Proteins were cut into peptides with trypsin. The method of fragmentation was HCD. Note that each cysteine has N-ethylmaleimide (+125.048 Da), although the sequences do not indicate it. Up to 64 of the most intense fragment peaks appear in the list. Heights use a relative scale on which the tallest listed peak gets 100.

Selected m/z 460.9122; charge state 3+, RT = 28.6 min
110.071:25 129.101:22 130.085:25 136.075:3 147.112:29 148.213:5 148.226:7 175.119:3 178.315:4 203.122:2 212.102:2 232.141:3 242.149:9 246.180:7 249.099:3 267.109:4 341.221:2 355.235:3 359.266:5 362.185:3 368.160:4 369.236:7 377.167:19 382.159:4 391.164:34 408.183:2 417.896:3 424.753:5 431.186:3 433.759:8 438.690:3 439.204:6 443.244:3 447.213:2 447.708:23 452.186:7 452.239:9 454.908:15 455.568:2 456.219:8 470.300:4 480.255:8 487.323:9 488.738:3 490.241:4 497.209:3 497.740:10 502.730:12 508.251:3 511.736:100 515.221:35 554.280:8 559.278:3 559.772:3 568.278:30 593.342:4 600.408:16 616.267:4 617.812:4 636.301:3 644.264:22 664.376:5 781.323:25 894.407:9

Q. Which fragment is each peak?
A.
m/z 147.112: y1
m/z 246.180: y2
m/z 359.266: y3
m/z 487.323: y4
m/z 600.408: y5
m/z 369.236: y6²⁺
m/z 433.759: y7²⁺
m/z 417.896: y10³⁺
m/z 515.221: b4
m/z 644.264: b5
m/z 781.323: b6
m/z 391.164: b6²⁺
m/z 894.407: b7
m/z 447.708: b7²⁺
m/z 511.736: b8²⁺
m/z 568.278: b9²⁺
m/z 617.812: b10²⁺
m/z 129.101: y1-H2O
m/z 130.085: y1-NH3
m/z 470.300: y4-NH3
m/z 424.753: y7-H2O²⁺
m/z 497.209: b4-H2O
m/z 382.159: b6-H2O²⁺
m/z 502.730: b8-H2O²⁺
m/z 559.278: b9-H2O²⁺
m/z 616.267: a5
m/z 454.908: parent-H2O³⁺
m/z 242.149: int(IQ)
m/z 249.099: int(EH-H2O)
m/z 267.109: int(EH)
m/z 341.221: int(QLV)
m/z 355.235: int(IQL)
m/z 508.251: int(EHIQ)
m/z 110.071: imm. H

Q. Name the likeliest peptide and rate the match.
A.
1. ERNDEHIQLVK (0.99)